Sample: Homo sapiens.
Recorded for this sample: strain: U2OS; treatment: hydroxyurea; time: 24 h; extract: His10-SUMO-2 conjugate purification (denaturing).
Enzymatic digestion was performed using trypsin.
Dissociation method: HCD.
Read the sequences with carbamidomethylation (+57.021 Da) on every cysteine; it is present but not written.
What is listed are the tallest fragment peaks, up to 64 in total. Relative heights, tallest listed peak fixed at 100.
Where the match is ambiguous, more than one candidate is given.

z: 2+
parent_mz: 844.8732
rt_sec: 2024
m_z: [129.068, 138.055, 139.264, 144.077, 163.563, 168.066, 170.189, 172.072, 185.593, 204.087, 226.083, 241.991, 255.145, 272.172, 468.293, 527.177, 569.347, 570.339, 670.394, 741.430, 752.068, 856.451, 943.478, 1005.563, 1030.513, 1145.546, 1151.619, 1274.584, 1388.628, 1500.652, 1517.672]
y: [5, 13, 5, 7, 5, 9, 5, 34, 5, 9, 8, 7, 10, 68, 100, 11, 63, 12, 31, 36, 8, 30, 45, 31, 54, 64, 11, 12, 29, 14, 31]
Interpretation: [Carbamyl]-QENEDSSDATTPVPR
Certainty: confident
Chemical formula: C66H105N21O31
Calculated mass: 1687.7285 Da
Source protein: Nuclear factor related to kappa-B-binding protein (NFRKB, Q6P4R8)
Residues: 489-503
Protein's organism: Homo sapiens
Measured neutral mass: 1687.732 Da
Ion assignments:
- 468.293: y4
- 272.172: y2
- 1145.546: y11
- 569.347: y5
- 1030.513: y10
- 943.478: y9
- 741.430: y7
- 172.072: b1
- 1517.672: y14
- 670.394: y6
- 856.451: y8
- 1388.628: y13
- 1500.652: y14-NH3
- 1274.584: y12
- 527.177: b4-NH3
- 255.145: y2-NH3
- 144.077: a1